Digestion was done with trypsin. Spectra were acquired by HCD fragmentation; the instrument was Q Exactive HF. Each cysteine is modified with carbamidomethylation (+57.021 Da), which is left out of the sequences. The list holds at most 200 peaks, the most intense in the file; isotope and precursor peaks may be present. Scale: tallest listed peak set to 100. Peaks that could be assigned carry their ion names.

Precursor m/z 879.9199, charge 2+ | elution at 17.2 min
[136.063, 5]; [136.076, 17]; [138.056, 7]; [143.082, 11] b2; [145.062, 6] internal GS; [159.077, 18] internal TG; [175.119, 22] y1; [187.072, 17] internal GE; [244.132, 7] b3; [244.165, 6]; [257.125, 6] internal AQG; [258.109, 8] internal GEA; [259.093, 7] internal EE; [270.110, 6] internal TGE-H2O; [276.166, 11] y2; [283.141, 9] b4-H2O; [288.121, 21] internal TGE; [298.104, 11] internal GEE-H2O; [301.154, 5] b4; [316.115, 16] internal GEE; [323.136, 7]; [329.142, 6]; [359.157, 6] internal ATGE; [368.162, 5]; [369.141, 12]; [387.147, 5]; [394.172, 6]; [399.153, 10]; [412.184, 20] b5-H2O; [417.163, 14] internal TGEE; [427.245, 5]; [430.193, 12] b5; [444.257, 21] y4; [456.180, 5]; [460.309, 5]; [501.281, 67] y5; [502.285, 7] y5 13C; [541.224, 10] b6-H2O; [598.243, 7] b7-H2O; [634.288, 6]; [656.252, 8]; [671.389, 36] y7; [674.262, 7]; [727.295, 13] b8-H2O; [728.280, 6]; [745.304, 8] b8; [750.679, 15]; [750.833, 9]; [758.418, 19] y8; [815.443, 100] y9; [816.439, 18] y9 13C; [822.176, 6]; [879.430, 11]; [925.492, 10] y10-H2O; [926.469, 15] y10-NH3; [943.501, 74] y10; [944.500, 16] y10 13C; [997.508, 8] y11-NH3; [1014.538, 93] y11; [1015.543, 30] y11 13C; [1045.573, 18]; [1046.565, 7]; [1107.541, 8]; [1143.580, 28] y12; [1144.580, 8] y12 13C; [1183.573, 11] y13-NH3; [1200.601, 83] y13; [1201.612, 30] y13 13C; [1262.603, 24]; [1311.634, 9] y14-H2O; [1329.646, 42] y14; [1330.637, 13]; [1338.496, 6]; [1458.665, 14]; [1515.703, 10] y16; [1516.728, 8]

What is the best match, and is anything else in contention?
AATGEEGEAQGSGLGPATR
Confidence in the match: 99%
Close rivals: none

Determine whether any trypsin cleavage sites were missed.
No.

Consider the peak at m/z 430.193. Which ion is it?
The peak at m/z 430.193 is b5: the first 5 residues (AATGE), charge 1+.

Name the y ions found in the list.
y1, y2, y4, y5, y7, y8, y9, y10, y11, y12, y13, y14 and y16.